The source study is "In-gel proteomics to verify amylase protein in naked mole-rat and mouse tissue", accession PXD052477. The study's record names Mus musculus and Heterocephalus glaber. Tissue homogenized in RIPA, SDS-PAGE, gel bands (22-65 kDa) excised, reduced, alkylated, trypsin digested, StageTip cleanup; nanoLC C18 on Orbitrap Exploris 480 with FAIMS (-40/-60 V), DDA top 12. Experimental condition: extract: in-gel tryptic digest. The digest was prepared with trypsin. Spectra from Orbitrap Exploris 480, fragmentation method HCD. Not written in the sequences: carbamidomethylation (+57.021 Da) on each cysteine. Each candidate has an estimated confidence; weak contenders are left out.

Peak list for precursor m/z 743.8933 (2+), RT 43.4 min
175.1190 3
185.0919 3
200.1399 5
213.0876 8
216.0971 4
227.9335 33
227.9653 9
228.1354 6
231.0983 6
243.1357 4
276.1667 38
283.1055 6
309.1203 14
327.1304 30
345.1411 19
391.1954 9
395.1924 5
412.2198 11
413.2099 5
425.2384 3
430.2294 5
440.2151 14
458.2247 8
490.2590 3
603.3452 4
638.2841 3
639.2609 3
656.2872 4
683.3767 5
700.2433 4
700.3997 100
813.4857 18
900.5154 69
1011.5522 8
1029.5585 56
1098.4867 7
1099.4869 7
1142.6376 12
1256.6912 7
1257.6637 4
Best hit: ETNLESLPLVDTR, 0.99
Mods: none
Elemental formula: C63H107N17O24
Calculated monoisotopic mass: 1485.7675 Da
Precursor mass error: +3.1 ppm
Intensity explained: 80%
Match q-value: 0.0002
From protein: Vimentin (Vim, E3VX82)
Position in protein: 425-437
Stretches of unproven order: E1-T2
Assigned peaks:
| m/z | ion |
|---|---|
| 175.12 | y_1 |
| 276.17 | y_2 |
| 391.20 | y_3 |
| 490.26 | y_4 |
| 603.35 | y_5 |
| 700.40 | y_6 |
| 813.49 | y_7 |
| 900.52 | y_8 |
| 1029.56 | y_9 |
| 1142.64 | y_10 |
| 1256.69 | y_11 |
| 231.10 | b_2 |
| 345.14 | b_3 |
| 458.22 | b_4 |
| 683.38 | y_6-NH3 |
| 1011.55 | y_9-H2O |
| 213.09 | b_2-H2O |
| 327.13 | b_3-H2O |
| 440.22 | b_4-H2O |
| 656.29 | b_6-H2O |
| 430.23 | a_4 |
| 200.14 | internal NL-CO |
| 216.10 | internal TN |
| 228.14 | internal NL |
| 243.14 | internal LE |
| 425.24 | internal PLVD |